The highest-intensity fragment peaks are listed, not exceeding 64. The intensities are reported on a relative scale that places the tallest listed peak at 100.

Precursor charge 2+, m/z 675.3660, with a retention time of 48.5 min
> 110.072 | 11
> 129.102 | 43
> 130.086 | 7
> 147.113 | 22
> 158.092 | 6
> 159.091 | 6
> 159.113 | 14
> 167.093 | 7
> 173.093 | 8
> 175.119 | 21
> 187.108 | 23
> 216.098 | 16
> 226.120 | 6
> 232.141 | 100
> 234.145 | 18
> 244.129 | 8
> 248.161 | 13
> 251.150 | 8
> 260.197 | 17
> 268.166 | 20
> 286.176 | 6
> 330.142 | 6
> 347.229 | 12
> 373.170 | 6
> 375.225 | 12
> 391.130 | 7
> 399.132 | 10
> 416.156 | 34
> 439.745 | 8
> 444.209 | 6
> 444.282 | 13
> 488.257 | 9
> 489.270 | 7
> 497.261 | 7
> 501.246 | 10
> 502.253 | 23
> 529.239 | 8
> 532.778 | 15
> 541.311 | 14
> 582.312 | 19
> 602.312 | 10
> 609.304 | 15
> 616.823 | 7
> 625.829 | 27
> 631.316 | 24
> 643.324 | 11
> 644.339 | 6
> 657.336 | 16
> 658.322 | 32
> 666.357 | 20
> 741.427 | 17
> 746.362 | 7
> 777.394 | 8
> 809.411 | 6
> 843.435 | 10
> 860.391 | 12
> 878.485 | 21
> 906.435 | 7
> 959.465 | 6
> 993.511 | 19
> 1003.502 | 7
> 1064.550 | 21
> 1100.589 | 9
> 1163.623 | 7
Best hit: VSVADHSLH[+57.0215]LSK
Probability correct: 90%
Lower-ranked matches: none found
Formula: C58H96N18O19
Monoisotopic mass: 1348.7099 Da
Error: +5.6 ppm
Matched intensity: 49%
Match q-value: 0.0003
Source protein: Peroxiredoxin-4 (PRDX4, Q13162)
Taxon: Homo sapiens
Annotation:
y1: 147.113
y2: 234.145
y3: 347.229
y4: 541.311
y6: 741.427
y7: 878.485
y7++: 439.745
y8: 993.511
y8++: 497.261
y9: 1064.550
y9++: 532.778
y10: 1163.623
y10++: 582.312
y11++: 625.829
b2: 187.108
b3: 286.176
b6: 609.304
b8: 809.411
b9: 1003.502
b9++: 502.253
b11++: 602.312
y1-H2O: 129.102
y1-NH3: 130.086
y8-H2O++: 488.257
y11-H2O++: 616.823
b3-H2O: 268.166
a2: 159.113
precursor-H2O++: 666.357
int SVAD: 373.170
immonium H: 110.072

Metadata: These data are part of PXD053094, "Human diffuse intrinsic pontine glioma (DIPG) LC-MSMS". Derived from Homo sapiens. The sample: material: anti-Flag immunoprecipitate from whole-cell lysate; extract: Flag affinity pull-down, SDS-PAGE gel bands. The protease here was trypsin. Tandem mass spectra were obtained on Q Exactive HF by means of HCD fragmentation.